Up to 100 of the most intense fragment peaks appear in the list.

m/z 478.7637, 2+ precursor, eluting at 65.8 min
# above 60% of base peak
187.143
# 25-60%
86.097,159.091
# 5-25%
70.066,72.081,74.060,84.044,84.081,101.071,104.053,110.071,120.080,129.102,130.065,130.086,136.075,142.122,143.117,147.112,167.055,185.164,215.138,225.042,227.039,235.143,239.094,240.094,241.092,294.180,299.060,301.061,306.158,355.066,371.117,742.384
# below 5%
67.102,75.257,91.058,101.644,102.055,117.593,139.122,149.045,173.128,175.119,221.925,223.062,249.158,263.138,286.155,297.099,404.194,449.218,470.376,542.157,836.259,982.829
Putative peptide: TIYVWFK
ID confidence: highly likely
Alternatives: nothing close
Mods: none; Monoisotopic mass: 955.5167 Da; Backbone bonds with an ion: 3 of 6; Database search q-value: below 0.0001; Measured neutral mass: 955.513 Da; Stretches of unproven order: T1-I2, Y3-W5
Fragment assignments: 187.143 a2+, 86.097 imm. L/I, 159.091 imm. W, 72.081 imm. V, 136.075 imm. Y, 120.080 imm. F, 294.180 y2+, 147.112 y1+, 215.138 b2+, 742.384 y5+, 74.060 a1+, 129.102 y1-H2O+, 84.081 imm. K-NH3, 235.143 int(YV-CO), 130.086 y1-NH3+, 449.218 int(YVW), 263.138 int(YV), 286.155 int(VW)

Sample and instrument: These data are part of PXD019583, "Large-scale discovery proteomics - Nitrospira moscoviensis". Taxon: Nitrospira moscoviensis. Digestion protease: trypsin. The mass spectrometer was Q Exactive.